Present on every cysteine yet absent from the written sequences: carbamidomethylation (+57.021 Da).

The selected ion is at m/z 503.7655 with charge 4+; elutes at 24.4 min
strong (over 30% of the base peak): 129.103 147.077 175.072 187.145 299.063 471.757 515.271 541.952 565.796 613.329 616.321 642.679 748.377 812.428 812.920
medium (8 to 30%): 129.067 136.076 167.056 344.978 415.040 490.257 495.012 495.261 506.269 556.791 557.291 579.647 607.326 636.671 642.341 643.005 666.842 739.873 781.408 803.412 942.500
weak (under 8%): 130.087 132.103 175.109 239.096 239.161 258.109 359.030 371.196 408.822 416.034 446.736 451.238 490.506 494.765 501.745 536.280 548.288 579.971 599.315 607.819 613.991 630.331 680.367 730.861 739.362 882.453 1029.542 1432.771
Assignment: SSTIKYTTTSSSSRKSYK
Estimated probability: 99%
Modifications: none
Formula: C85H142N24O32
Calculated monoisotopic mass: 2011.0222 Da
Mass error: +5.3 ppm
Intensity explained: 65%
Bond coverage: 10 of 17
Measured neutral mass: 2011.033 Da
Residues the ladder does not order: S11-K18
Annotation: y(8) (942.500), y(8)++ (471.757), y(9) (1029.542), y(9)++ (515.271), y(10)++ (565.796), y(11)++ (616.321), y(12)++ (666.842), y(13)++ (748.377), y(14)++ (812.428), y(14)+++ (541.952), y(15)+++ (579.647), y(16)+++ (613.329), y(17)+++ (642.341), b(2) (175.072), b(6) (680.367), b(7) (781.408), b(8) (882.453), y(1)-H2O (129.103), y(1)-NH3 (130.087), y(9)-H2O++ (506.269), y(10)-H2O++ (556.791), y(13)-H2O++ (739.362), y(14)-H2O++ (803.412), b(3)-H2O (258.109), b(4)-H2O (371.196), a(2) (147.077), immonium Y (136.076), y(10)-H2O++ 13C (557.291), y(17)+++ 13C (642.679)

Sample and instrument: Sample organism: Homo sapiens. The data were collected using HCD fragmentation.